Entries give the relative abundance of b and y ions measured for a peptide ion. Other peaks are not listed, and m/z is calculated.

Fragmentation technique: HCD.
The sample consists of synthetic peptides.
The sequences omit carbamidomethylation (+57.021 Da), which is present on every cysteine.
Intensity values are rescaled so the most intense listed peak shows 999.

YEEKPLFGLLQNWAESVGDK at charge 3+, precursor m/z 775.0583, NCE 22
147.113 77 y_1
262.140 47 y_2
293.113 196 b_2
319.161 494 y_3
418.230 79 y_4
422.156 100 b_3
446.214 82 y_8++
482.742 107 b_8++
503.235 219 y_9++
505.262 280 y_5
539.284 672 b_9++
550.251 104 b_4
567.265 420 y_10++
595.826 594 b_10++
623.807 276 y_11++
634.304 333 y_6
659.856 523 b_11++
705.341 999 y_7
708.859 93 y_13++
716.877 500 b_12++
760.388 124 b_6
809.917 323 b_13++
845.435 135 b_14++
887.462 113 y_16++
891.421 628 y_8
907.456 136 b_7
909.957 93 b_15++
953.473 67 b_16++
964.477 240 b_8
1003.007 96 b_17++
1005.464 911 y_9
1016.031 144 y_18++
1077.562 686 b_9
1080.552 69 y_19++
1089.031 65 b_19++
1133.522 595 y_10
1190.646 360 b_10
1246.606 114 y_11
1318.704 83 b_11
1432.747 74 b_12

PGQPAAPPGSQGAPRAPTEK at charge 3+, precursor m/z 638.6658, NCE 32
147.113 34 y_1
155.081 21 b_2
283.140 155 b_3
380.193 9 b_4
451.230 30 b_5
463.756 9 y_9++
522.267 36 b_6
599.812 11 y_12++
648.339 95 y_13++
696.865 999 y_14++
732.384 56 y_15++
798.447 39 y_7
884.442 11 b_19++
926.505 32 y_9
1295.670 47 y_13
1392.723 15 y_14

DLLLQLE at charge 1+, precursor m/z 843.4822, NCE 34
148.060 129 y_1
229.118 654 b_2
261.145 79 y_2
342.202 999 b_3
389.203 67 y_3
455.286 219 b_4
502.287 22 y_4
583.345 69 b_5
615.371 3 y_5
696.429 33 b_6

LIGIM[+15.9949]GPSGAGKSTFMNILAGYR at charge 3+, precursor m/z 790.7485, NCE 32
175.119 373 y_1
227.175 806 b_2
284.197 715 b_3
395.204 246 y_3
466.241 343 y_4
579.325 870 y_5
692.409 170 y_6
793.411 222 y_15++
806.452 529 y_7
836.927 335 y_16++
885.454 477 y_17++
913.965 999 y_18++
937.492 398 y_8
987.482 623 y_19++
1072.535 748 y_21++
1084.561 199 y_9
1185.609 256 y_10
1185.630 256 b_13
1272.641 450 y_11

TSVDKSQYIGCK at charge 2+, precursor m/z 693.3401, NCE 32
147.113 436 y_1
189.087 463 b_2
307.143 345 y_2
364.165 999 y_3
403.182 213 b_4
477.249 419 y_4
492.253 321 y_8++
549.766 310 y_9++
599.300 397 y_10++
640.312 220 y_5
642.816 421 y_11++
768.371 170 y_6
855.403 894 y_7
909.431 170 b_8
983.498 366 y_8
1022.515 198 b_9
1098.525 676 y_9
1197.593 149 y_10

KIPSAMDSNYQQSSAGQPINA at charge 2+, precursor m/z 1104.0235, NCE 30
204.098 284 y_2
242.186 74 b_2
317.182 53 y_3
339.239 11 b_3
414.235 999 y_4
426.271 9 b_4
497.308 16 b_5
542.293 23 y_5
599.315 19 y_6
618.290 11 b_11++
628.349 27 b_6
670.352 8 y_7
682.319 19 b_12++
725.835 19 b_13++
743.376 53 b_7
757.384 17 y_8
769.351 12 b_14++
804.870 14 b_15++
830.408 18 b_8
833.380 19 b_16++
844.416 14 y_9
897.410 33 b_17++
944.451 39 b_9
945.936 18 b_18++
1002.478 7 b_19++
1059.500 7 b_20++
1107.514 48 b_10
1235.573 46 b_11
1363.631 34 b_12
1450.663 9 b_13

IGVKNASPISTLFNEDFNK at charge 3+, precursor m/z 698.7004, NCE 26
147.113 24 y_1
171.113 15 b_2
261.156 63 y_2
270.181 10 b_3
335.698 30 b_7++
384.224 348 b_8++
398.276 8 b_4
408.224 61 y_3
440.766 154 b_9++
457.206 43 y_7++
484.282 63 b_10++
513.748 37 y_8++
523.251 75 y_4
534.806 77 b_11++
564.272 30 y_9++
583.356 40 b_6
591.348 51 b_12++
607.788 28 y_10++
652.294 82 y_5
664.882 17 b_13++
670.388 311 b_7
712.856 61 y_12++
721.904 8 b_14++
756.372 5 y_13++
766.337 349 y_6
767.441 11 b_8
786.425 17 b_15++
843.938 12 b_16++
880.525 195 b_9
912.960 8 y_16++
913.405 999 y_7
917.473 3 b_17++
962.494 3 y_17++
967.557 60 b_10
974.494 6 b_18++
991.005 7 y_18++
1026.489 172 y_8
1068.605 91 b_11
1127.537 94 y_9
1181.689 39 b_12
1214.569 246 y_10
1327.653 22 y_11
1328.757 3 b_13
1424.706 8 y_12

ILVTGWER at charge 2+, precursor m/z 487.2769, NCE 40
175.119 578 y_1
227.175 536 b_2
304.162 25 y_2
490.241 25 y_3
547.262 290 y_4
648.310 675 y_5
747.378 999 y_6
860.462 271 y_7

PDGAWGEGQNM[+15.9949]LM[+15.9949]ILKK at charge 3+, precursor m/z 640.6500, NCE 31
147.113 999 y_1
213.087 644 b_2
270.108 635 b_3
275.208 540 y_2
341.146 778 b_4
388.292 225 y_3
501.376 169 y_4
511.790 178 y_8++
527.225 458 b_5
584.246 201 b_6
604.331 313 y_10++
648.411 244 y_5
697.363 706 y_12++
713.289 338 b_7
761.495 287 y_6
790.402 916 y_13++
825.921 203 y_14++
854.431 686 y_15++
898.369 141 b_9
908.531 144 y_7
911.945 512 y_16++
1022.574 257 y_8
1207.654 113 y_10

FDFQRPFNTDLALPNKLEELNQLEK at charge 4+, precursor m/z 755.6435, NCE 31
147.113 223 y_1
259.153 18 y_4++
263.103 473 b_2
276.155 87 y_2
347.669 27 b_5++
389.239 86 y_3
396.195 18 b_6++
410.171 50 b_3
485.600 55 y_12+++
517.298 46 y_4
526.751 81 b_8++
538.230 19 b_4
577.275 58 b_9++
622.348 90 y_10++
631.341 139 y_5
634.788 207 b_10++
679.370 71 y_11++
694.331 238 b_5
716.369 26 b_18+++
726.849 63 b_12++
727.896 999 y_12++
744.425 108 y_6
784.438 250 y_13++
791.383 28 b_6
819.957 254 y_14++
828.115 54 y_21+++
870.801 94 y_22+++
873.468 138 y_7
876.499 127 y_15++
919.824 242 y_23+++
934.012 95 y_16++
938.452 86 b_7
958.166 96 y_24+++
958.487 266 b_24+++
984.536 72 y_17++
1002.510 192 y_8
1041.557 37 y_18++
1052.495 62 b_8
1115.594 221 y_9
1268.569 137 b_10
1452.691 57 b_12
1454.785 139 y_12

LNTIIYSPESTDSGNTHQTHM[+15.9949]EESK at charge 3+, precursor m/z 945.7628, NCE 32
228.134 381 b_2
234.145 45 y_2
329.182 710 b_3
442.266 234 b_4
492.230 63 y_4
639.265 49 y_5
751.320 71 y_13++
877.372 90 y_7
902.874 73 y_16++
967.395 65 y_17++
1015.921 999 y_18++
1059.438 676 y_19++
1140.969 696 y_20++
1197.511 354 y_21++
1501.634 86 y_13

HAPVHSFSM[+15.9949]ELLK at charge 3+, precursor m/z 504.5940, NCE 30
147.113 591 y_1
187.144 46 y_3++
209.103 995 b_2
260.197 235 y_2
271.645 645 b_5++
306.156 233 b_3
315.161 480 b_6++
373.281 116 y_3
405.224 866 b_4
432.212 119 b_8++
505.729 208 b_9++
542.283 62 b_5
554.279 289 y_9++
570.251 999 b_10++
626.793 356 b_11++
629.315 39 b_6
652.339 263 y_11++
683.335 52 b_12++
687.858 182 y_12++
736.391 303 y_6
883.459 174 y_7
970.491 454 y_8

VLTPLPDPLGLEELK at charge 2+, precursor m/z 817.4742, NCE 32
147.113 57 y_1
213.160 431 b_2
260.197 57 y_2
314.207 113 b_3
389.239 19 y_3
411.260 21 b_4
449.766 129 y_8++
507.279 19 y_9++
518.282 46 y_4
524.344 26 b_5
555.806 274 y_10++
612.348 94 y_11++
631.366 19 y_5
660.874 87 y_12++
688.388 135 y_6
711.398 109 y_13++
801.472 31 y_7
898.524 803 y_8
1013.551 74 y_9
1110.604 999 y_10
1223.688 86 y_11
1320.741 370 y_12
1421.789 52 y_13